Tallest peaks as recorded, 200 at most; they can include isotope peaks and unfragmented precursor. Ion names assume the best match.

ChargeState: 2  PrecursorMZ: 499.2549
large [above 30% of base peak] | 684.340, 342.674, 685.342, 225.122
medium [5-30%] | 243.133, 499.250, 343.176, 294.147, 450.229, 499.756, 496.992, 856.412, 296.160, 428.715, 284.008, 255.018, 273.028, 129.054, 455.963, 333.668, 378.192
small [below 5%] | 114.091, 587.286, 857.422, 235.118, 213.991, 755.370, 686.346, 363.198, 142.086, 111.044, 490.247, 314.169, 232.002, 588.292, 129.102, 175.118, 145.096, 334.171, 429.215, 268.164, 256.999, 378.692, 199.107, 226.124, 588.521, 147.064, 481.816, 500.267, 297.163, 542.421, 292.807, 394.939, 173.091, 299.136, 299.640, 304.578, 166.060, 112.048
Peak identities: [(175.12, "y1 +R"), (363.20, "y3 +ST"), (450.23, "y4 +S"), (587.29, "y5 +H"), (294.15, "y5^2"), (684.34, "y6 +P"), (342.67, "y6^2"), (755.37, "y7 +A"), (378.19, "y7^2"), (428.72, "y8^2 +T"), (142.09, "b1 +[Acetyl]-V"), (243.13, "b2 +T"), (314.17, "b3 +A"), (333.67, "y6-18^2"), (225.12, "b2-18"), (296.16, "b3-18"), (114.09, "a1"), (490.25, "prec-18^2"), (145.10, "TA-28 internal"), (173.09, "TA internal"), (235.12, "PH internal"), (226.12, "b2-18 M+1"), (297.16, "b3-18 M+1"), (334.17, "y6-18^2 M+1"), (343.18, "y6^2 M+1"), (378.69, "y7^2 M+1"), (429.22, "y8^2 M+1"), (588.29, "y5 M+1"), (685.34, "y6 M+1"), (686.35, "y6 M+2")]
Shortlist: {"[Acetyl]-VTAPHSSTR": 0.99}
Modified residues: acetylation on the N-terminus
Molecular formula: C41H68N14O15
Theoretical neutral mass: 996.4989 Da
Share of listed intensity explained: 69%
Bond coverage: 7 of 8
Organism: Homo sapiens
Measured neutral mass: 996.495 Da
Residues the ladder does not order: S7-T8

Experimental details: The biological source of the sample is Homo sapiens. The experiment used HCD for fragmentation.